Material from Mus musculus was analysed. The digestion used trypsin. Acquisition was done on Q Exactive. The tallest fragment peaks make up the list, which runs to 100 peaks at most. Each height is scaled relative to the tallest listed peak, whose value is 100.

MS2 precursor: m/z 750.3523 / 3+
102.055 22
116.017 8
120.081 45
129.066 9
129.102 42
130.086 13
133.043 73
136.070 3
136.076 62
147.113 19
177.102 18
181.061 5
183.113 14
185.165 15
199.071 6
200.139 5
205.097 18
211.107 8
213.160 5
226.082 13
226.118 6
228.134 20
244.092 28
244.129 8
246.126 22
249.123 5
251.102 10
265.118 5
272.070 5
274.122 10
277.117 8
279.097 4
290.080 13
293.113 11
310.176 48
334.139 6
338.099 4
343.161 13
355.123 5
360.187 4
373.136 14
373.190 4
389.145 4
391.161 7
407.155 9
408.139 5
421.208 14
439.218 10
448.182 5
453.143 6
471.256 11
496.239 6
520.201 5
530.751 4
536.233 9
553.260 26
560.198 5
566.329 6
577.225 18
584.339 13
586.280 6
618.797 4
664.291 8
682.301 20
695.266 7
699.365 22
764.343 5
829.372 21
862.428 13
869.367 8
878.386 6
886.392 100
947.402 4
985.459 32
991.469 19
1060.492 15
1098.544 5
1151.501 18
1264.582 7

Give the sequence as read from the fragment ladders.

Charge 3+ and m/z 750.3523 put the neutral mass of the precursor at 2248.035 Da.

The y ions, taken from the C-terminus, build up from water plus a proton (19.018):
y1 147.113: +128.095 = K
y2 310.176: +163.063 = Y
y3 439.218: +129.042 = E
y4 553.260: +114.042 = N
y5 682.301: +129.041 = E
y6 829.372: +147.071 = F
y7 886.392: +57.020 = G
y8 985.459: +99.067 = V
y9 1098.544: +113.085 = L/I
The whole peptide (MH+) lies 1150.50 above the last y ion, matching an unassigned stretch

Stepping through the b ions from the N-terminus, beginning from a proton (1.007):
b2 228.134: +227.127 = a gap consistent with A + R, or L/I + N, or Q + V
b3 343.161: +115.027 = D
b4 471.256: +128.095 = K
b5 584.339: +113.083 = L/I
b6 699.365: +115.026 = D
b7 862.428: +163.063 = Y
b8 991.469: +129.041 = E
b9 1151.501: +160.032 = C(+57.02)
b10 1264.582: +113.081 = L/I

These singly charged ions give only part of the sequence: {227.127}DKLDYEC[+57.0215]LVGFENEYK. I and L are not distinguished.

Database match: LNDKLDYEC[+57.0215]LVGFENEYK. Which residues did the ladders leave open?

- LN: calculated 227.127, observed 227.127
Peptide mass: 2248.036 Da (calculated).

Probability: 0.99
Peaks accounted for: 886.39 is y7, 133.04 is immonium C(cam), 136.08 is immonium Y, 310.18 is y2, 120.08 is immonium F, 129.10 is y1-H2O, 985.46 is y8, 244.09 is int. EN, 553.26 is y4, 699.37 is b6, 246.13 is int. C[+57.0215]L-CO, 102.06 is immonium E, 829.37 is y6, 682.30 is y5, 228.13 is b2, 147.11 is y1, 991.47 is b8, 205.10 is int. GF, 177.10 is int. GF-CO, 1151.50 is b9, 185.17 is int. LV-CO, 421.21 is y3-H2O, 373.14 is int. ENE, 343.16 is b3, 862.43 is b7, 130.09 is y1-NH3, 226.08 is int. EN-H2O, 290.08 is int. EC[+57.0215], 584.34 is b5, 471.26 is b4, 293.11 is int. YE, 251.10 is int. DY-CO, 439.22 is y3, 274.12 is int. C[+57.0215]L, 407.16 is int. NEY, 536.23 is y4-NH3, 664.29 is y5-H2O, 277.12 is int. FE, 244.13 is int. DK, 869.37 is y7-NH3, 211.11 is b2-NH3, 391.16 is int. FEN, 1264.58 is b10, 496.24 is b8^2+, 334.14 is int. GFE, 566.33 is b5-H2O, 453.14 is int. YEC[+57.0215], 1098.54 is y9, 200.14 is a2, 249.12 is int. FE-CO, 272.07 is int. EC[+57.0215]-H2O, 265.12 is int. YE-CO, 213.16 is int. LV, 355.12 is int. ENE-H2O, 520.20 is int. FENE, 448.18 is int. GFEN, 408.14 is int. DYE, 389.15 is int. NEY-H2O, 279.10 is int. DY, 373.19 is int. C[+57.0215]LV